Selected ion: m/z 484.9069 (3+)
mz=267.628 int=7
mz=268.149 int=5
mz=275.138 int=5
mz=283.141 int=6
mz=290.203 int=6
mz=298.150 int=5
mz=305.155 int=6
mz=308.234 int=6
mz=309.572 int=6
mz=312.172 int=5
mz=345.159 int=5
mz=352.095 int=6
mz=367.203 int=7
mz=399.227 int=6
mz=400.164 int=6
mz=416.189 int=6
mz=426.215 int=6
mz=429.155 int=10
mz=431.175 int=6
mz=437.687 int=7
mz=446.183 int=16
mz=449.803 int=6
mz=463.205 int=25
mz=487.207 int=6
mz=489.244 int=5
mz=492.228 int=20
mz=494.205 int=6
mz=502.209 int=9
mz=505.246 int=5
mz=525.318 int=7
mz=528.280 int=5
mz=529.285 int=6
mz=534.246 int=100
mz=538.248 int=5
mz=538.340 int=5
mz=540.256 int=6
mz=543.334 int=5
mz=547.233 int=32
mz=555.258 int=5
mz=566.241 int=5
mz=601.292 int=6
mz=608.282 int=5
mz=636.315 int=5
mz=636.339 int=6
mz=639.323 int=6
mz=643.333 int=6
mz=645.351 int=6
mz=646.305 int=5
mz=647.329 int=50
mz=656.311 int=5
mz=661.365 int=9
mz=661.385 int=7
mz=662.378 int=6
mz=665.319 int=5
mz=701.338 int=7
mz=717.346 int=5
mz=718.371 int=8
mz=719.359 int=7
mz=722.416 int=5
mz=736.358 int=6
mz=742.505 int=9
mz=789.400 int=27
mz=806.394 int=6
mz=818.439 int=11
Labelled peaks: 534.246 [y4], 647.329 [y5], 547.233 [b6-H2O], 789.400 [y7], 463.205 [y3], 446.183 [y3-NH3], 718.371 [y6], 267.628 [y4^2], 701.338 [y6-NH3], 494.205 [b5], 806.394 [b9], 646.305 [b7-H2O], 717.346 [b8-H2O], 345.159 [LAC[+57.0215] internal]
Candidate: FTMGGAVAALAC[+57.0215]QR
Est. probability: 0.90
Could also be: none
Modified residues: carbamidomethylation on C12 | Mass error: -1.7 ppm | Protein match: UPF0173 metal-dependent hydrolase BruAb2_0628 (BruAb2_0628, Q577Z5) | Observed mass: 1451.699 Da | Order not fixed by the main ion series: F1-G5, A6-V7, C12-R14

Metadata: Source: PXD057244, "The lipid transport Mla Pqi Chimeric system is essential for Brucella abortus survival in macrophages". The sample analysed here came from Brucella abortus. Experimental condition: material: cell lysate; extract: Strep-tag affinity pull-down of MpcA (MagStrep XT beads). Digestion enzyme: trypsin. The mass spectrometer was timsTOF Pro.